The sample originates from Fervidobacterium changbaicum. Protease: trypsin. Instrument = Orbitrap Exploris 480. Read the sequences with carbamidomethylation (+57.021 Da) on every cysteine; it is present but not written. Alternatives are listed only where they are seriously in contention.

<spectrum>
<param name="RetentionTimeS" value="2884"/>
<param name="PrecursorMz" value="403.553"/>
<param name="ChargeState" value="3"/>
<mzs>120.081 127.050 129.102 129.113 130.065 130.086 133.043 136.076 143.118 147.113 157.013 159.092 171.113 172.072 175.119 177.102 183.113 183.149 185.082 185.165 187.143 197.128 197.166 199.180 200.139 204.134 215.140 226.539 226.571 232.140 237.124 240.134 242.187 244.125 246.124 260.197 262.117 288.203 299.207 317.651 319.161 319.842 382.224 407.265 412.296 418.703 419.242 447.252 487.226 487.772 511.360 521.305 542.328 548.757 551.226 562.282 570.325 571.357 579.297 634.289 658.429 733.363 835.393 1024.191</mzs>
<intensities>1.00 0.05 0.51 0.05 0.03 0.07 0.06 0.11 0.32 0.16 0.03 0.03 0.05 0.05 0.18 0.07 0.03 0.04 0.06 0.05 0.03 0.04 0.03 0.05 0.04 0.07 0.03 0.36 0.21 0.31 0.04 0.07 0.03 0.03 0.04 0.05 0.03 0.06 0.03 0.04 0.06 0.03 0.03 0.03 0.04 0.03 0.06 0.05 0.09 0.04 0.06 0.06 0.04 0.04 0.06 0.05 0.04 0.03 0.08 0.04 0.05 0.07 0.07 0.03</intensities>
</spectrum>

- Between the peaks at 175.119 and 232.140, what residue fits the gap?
  The peaks are 57.021 apart, matching glycine (G) with residue mass 57.021.

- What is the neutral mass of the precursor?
  1207.637 Da, the result of (m/z minus 1.00728) times 3.

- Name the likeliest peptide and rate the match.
  - GIKLVFM(ox)GDGR | 0.98

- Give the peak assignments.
  120.081 (immonium F); 129.113 (immonium R); 143.118 (a2+); 171.113 (b2+); 175.119 (y1+); 232.140 (y2+); 299.207 (b3+); 412.296 (b4+); 487.226 (y5-CH4SO+); 511.360 (b5+); 551.226 (y5+); 658.429 (b6+); 733.363 (y7-CH4SO+)

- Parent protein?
  Ornithine carbamoyltransferase (argF, A0ABX5QQI8), residues 155 to 165.